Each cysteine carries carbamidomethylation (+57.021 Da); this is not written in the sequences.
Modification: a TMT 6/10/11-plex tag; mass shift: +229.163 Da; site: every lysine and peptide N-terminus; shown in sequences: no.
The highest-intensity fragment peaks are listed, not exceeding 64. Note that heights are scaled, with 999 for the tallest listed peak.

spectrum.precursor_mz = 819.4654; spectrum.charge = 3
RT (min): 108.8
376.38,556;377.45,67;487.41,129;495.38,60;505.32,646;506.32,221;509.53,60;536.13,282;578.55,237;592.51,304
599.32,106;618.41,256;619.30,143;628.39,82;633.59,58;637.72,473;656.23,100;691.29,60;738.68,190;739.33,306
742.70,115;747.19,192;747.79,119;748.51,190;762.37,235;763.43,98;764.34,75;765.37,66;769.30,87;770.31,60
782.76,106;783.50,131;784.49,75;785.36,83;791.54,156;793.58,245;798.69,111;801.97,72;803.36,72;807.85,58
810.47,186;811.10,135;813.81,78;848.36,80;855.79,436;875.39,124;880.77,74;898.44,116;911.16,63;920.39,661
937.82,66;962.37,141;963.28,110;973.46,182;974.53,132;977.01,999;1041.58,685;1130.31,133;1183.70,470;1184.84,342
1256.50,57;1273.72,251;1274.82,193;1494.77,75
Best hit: QLQYPNPLPTLSGAELEK (99%)
PTMs: only the fixed ones
Elemental formula: C106[13C]8H184N24[15N]2O33
Intensity explained: 64%
Backbone bonds with an ion: 11 of 17
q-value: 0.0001
Neutral mass: 2455.374 Da
Peak labels:
y1 376.38
y2 505.32
y3 618.41
y6 875.39
y7 962.37
y10 1273.72
y10++ 637.72
y12++ 742.70
y14++ 848.36
b3 599.32
b4 762.37
b6 973.46
b8 1183.70
b8++ 592.51
b10++ 691.29
b11 1494.77
b12++ 791.54
b14++ 855.79
b15++ 920.39
b16++ 977.01
y10-H2O++ 628.39
b13-H2O++ 811.10
b15-H2O++ 911.16
b6++ or y2-H2O 487.41
parent-H2O+++ 813.81
y1 iso1 377.45
y2 iso1 506.32
b4 iso1 763.43
y7 iso1 963.28
b6 iso1 974.53
b8 iso1 1184.84
y10 iso1 1274.82

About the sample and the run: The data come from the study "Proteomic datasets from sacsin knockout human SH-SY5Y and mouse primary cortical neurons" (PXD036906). This one is from Mus musculus. Enzyme: trypsin. MS2 fragmentation method: CID. Expect fragment mass errors of up to 0.5 m/z.